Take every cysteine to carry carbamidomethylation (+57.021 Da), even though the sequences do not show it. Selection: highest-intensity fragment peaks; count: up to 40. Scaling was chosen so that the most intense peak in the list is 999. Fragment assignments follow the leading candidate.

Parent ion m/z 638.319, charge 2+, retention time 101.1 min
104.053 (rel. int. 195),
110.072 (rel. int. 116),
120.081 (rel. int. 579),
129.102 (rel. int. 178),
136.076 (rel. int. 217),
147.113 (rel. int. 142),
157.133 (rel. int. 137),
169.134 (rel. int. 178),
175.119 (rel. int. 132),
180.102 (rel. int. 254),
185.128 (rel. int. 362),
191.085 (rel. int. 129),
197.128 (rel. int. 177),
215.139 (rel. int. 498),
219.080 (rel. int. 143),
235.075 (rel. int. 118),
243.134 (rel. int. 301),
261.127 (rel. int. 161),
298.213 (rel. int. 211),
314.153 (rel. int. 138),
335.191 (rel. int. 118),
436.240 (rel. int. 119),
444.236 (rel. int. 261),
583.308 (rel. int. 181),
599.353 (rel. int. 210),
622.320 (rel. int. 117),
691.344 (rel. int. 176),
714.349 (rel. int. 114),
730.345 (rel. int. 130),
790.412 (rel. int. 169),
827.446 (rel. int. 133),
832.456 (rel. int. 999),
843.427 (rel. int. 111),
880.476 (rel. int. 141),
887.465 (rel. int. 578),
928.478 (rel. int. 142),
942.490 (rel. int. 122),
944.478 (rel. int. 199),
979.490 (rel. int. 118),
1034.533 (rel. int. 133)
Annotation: {"104.053": "immonium M", "120.081": "immonium F", "129.102": "y1-H2O", "147.113": "y1", "191.085": "a2", "219.080": "b2", "314.153": "b3-H2O", "335.191": "y3", "436.240": "y4", "583.308": "y5", "730.345": "y6", "843.427": "y7", "880.476": "y8-CH4SO", "944.478": "y8"}
Putative peptide: MSLTLM(ox)FTTSK
Estimated confidence: confident, 99%
Competing matches: none
Mods: oxidation on M6 | Monoisotopic mass: 1274.6250 Da | Matched intensity: 29% | Cleavages seen: 8 of 10 | Protein match: Meprin A subunit alpha (Mep1a, P28825) | Residues: 522-532 | Organism: Mus musculus | Observed mass: 1274.623 Da
Apparently also in the isolation window: ELFPVQMEGVK, charge 2, m/z 638.83; its peaks: b2 243.134, y6 691.344, y7 790.412, y8 887.465, y9 1034.533

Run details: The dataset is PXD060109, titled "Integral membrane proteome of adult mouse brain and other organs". Derived from Mus musculus. Conditions of this sample: genotype: wild type; material: kidney; extract: integral membrane fraction (carbonate-extracted); time: adult. The digest was prepared with trypsin.